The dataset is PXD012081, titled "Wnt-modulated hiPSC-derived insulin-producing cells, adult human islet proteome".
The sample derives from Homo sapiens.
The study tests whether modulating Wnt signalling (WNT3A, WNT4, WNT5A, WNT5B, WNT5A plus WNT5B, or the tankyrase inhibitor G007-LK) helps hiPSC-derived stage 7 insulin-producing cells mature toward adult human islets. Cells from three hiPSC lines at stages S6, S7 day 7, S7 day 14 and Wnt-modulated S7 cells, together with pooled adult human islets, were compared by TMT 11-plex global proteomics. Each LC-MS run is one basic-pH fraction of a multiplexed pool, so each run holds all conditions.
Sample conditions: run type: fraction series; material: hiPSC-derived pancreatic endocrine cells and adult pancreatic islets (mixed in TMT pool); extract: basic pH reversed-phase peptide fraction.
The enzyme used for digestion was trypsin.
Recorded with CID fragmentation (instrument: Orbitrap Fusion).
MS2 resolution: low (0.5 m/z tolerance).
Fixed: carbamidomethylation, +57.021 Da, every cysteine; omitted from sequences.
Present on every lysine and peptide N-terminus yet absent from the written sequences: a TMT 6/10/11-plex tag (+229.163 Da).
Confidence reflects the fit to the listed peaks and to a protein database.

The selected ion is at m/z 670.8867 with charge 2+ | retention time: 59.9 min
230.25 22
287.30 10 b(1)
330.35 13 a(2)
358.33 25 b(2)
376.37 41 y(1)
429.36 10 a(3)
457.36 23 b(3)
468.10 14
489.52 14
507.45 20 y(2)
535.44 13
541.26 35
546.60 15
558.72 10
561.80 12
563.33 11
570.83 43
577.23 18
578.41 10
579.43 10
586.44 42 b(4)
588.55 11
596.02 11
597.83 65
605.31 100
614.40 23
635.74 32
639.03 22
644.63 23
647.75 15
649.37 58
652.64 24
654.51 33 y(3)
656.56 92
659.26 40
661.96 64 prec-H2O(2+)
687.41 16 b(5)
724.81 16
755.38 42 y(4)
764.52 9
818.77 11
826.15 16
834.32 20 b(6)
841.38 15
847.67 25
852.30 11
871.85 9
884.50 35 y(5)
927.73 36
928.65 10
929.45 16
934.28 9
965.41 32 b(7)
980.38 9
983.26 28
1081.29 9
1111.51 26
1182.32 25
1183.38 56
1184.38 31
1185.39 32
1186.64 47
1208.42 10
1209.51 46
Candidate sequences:
1. GAVETFMK, near certain, 99%
Theoretical neutral mass: 1339.7576 Da
Precursor mass error: +1.0 ppm
Matched intensity: 26%
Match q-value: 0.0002
Precursor neutral mass: 1339.759 Da
Order taken from the database: none